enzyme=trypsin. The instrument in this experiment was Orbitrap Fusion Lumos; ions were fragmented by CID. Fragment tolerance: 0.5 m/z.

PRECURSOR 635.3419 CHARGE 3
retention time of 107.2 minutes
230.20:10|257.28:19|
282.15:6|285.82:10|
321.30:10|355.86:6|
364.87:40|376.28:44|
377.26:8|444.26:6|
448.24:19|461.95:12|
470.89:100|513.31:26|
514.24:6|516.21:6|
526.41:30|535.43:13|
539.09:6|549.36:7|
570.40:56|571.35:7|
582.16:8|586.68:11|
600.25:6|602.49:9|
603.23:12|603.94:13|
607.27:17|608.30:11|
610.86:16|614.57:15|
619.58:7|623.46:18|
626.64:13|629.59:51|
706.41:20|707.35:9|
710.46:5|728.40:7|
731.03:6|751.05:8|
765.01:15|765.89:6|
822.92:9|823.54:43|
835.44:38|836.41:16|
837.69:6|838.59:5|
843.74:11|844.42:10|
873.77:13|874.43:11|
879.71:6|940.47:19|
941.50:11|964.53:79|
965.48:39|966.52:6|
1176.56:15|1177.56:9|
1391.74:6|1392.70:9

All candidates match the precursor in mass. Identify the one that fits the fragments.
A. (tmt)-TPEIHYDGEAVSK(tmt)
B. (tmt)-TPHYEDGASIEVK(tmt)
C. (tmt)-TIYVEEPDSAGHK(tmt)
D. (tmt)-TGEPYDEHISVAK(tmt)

C - (tmt)-TIYVEEPDSAGHK(tmt). For the b and y ions, the match counts are 5 for A, 6 for B, 22 for C and 3 for D.

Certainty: 99%
Fragment matches: 257.28 y2^2+, 282.15 y6^3+, 285.82 y3^2+, 321.30 y4^2+, 364.87 y5^2+, 376.28 y1, 377.26 y1 isotope, 444.26 b2, 461.95 y7-H2O^2+, 470.89 y7^2+, 513.31 y2, 514.24 y2 isotope, 526.41 y8-H2O^2+, 535.43 y8^2+, 570.40 y3, 571.35 y3 isotope, 600.25 y9^2+, 607.27 b3, 623.46 b9-H2O^2+ or y4-H2O, 629.59 precursor-H2O^3+, 706.41 b4, 707.35 b4 isotope, 710.46 y5-H2O, 728.40 y5, 731.03 y11^2+, 765.01 b12^2+, 835.44 b5, 836.41 b5 isotope, 940.47 y7, 941.50 y7 isotope, 964.53 b6, 965.48 b6 isotope, 1176.56 b8, 1177.56 b8 isotope, 1391.74 b11